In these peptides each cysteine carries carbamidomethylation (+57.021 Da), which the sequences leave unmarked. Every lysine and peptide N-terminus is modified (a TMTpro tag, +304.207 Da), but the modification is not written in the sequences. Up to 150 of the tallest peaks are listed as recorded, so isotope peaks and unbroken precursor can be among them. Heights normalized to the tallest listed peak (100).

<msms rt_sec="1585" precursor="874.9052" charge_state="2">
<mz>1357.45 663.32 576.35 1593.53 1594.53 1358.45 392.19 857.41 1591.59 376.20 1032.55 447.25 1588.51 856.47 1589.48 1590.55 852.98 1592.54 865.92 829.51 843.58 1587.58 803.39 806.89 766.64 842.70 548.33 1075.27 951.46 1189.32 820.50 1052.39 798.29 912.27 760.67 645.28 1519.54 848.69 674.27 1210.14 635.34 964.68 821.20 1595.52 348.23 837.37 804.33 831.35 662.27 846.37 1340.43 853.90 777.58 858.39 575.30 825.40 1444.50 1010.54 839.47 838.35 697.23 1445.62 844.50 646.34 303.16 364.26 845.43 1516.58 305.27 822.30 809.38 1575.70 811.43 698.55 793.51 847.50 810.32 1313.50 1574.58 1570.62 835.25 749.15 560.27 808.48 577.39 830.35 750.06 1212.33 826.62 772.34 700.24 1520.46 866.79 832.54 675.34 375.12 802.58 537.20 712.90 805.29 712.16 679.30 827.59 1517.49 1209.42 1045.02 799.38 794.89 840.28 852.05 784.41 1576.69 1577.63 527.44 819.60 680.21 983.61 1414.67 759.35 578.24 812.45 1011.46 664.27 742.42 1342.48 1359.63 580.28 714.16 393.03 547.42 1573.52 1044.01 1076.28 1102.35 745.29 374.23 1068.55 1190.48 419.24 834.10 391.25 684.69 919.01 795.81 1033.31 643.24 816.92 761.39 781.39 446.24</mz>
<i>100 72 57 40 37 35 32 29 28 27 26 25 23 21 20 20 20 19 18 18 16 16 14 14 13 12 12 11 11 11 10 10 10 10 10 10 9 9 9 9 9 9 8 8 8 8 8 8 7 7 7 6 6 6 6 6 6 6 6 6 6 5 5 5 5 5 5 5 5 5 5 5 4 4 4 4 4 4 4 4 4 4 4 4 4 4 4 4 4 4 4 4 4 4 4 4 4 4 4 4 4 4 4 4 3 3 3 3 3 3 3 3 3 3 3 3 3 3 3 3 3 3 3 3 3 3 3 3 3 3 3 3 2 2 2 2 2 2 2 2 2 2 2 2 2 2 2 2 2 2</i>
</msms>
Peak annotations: y4 = 537.20; y5 = 697.23; y6 = 798.29; y7 = 912.27; y8 = 1075.27; y9 = 1189.32; y11 = 1357.45; b1 = 392.19; b3 = 560.27; b4 = 674.27; b5 = 837.37; b6 = 951.46; b7 = 1052.39; b9 = 1313.50; b10 = 1414.67; b11 = 1574.58; b5-NH3 = 820.50; a1 = 364.26; a5 = 809.38; prec-H2O 2+ = 865.92; b1 M+1 = 393.03; b4 M+1 = 675.34; y6 M+1 = 799.38; y8 M+1 = 1076.28; y9 M+1 = 1190.48; y11 M+1 = 1358.45; b11 M+1 = 1575.70
Plausible peptides:
  SPANYNTCTTCR - near certain, 99%
Modified residues: only the fixed ones | Chemical formula: C64[13C]7H114N20[15N]2O25S2 | Precursor error: +0.9 ppm | Share of listed intensity explained: 25% | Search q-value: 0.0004 | Protein match: Protein bassoon (BSN, Q9UPA5) | Protein's organism: Homo sapiens | Precursor neutral mass: 1747.796 Da | Order not shown by the fragments: P2-A3

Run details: Organism: Homo sapiens. Sample conditions: material: retina (macular punch inferior to fovea); mixed in multiplex: post-mortem interval 12 h and 18 h, 7 donors; fraction: high pH fraction 20% acetonitrile. The proteins underwent trypsin digestion. Data were collected with CID fragmentation on Orbitrap Eclipse. Low-resolution MS/MS; allow 0.5 m/z on fragment masses.